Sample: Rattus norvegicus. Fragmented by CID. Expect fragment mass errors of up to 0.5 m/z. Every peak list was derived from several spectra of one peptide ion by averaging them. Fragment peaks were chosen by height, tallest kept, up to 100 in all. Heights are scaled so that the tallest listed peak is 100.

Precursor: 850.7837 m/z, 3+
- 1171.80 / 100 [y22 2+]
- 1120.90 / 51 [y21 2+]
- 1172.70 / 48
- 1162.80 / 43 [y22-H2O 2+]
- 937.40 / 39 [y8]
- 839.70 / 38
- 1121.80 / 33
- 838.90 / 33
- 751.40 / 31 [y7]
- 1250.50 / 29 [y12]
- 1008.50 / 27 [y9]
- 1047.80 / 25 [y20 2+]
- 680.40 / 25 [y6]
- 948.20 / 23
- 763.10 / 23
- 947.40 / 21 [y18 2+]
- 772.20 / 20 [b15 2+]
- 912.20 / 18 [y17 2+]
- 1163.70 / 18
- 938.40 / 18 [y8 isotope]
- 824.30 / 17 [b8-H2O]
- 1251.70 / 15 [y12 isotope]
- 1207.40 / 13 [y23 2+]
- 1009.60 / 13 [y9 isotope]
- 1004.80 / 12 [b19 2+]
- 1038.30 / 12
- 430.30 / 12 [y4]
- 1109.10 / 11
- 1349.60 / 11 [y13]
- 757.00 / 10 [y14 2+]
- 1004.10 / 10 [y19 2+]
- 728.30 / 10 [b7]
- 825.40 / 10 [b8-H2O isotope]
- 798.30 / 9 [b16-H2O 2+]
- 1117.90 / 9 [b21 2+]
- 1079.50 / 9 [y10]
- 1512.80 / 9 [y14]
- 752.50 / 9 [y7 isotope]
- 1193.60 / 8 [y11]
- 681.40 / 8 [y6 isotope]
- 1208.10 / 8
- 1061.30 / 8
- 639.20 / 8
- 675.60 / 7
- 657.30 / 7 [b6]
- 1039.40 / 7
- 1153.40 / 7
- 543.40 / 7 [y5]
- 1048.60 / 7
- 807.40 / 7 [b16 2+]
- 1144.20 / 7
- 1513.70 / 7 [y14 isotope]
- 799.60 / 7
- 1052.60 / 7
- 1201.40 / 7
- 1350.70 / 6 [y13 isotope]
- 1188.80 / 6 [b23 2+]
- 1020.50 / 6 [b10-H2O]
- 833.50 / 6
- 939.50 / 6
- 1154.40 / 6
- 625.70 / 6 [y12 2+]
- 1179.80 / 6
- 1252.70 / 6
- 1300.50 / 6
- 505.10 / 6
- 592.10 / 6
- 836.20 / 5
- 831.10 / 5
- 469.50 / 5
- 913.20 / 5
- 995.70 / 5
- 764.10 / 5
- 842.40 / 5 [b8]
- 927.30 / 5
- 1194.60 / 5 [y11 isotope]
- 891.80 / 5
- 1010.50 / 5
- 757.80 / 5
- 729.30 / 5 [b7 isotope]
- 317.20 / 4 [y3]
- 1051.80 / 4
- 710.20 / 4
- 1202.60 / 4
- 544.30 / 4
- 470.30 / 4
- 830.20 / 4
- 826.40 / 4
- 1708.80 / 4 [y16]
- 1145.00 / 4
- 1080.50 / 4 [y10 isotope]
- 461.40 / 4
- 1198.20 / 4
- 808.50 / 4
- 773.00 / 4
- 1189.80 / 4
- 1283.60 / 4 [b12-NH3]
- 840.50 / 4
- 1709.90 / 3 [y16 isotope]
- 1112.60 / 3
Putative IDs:
1) HATFSIANPVYVGNAAWAHILAAR: 99%
Molecular formula: C118H176N34O30
Share of listed intensity explained: 61%
Backbone bonds with an ion: 21 of 23
Stretches of unproven order: P9-V10